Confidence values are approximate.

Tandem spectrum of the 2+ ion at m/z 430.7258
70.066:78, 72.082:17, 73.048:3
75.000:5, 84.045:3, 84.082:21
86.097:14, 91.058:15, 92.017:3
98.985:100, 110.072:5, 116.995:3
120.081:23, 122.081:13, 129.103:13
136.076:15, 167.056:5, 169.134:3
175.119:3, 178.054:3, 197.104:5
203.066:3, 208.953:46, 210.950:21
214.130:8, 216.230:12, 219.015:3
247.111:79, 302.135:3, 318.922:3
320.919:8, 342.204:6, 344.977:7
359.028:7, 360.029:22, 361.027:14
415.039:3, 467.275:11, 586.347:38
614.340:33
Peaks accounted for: no assignments
ID: unassigned

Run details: Sample from Homo sapiens. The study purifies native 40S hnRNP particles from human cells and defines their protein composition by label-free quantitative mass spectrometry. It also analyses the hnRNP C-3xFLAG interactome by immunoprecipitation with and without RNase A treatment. The proteins had been digested by trypsin.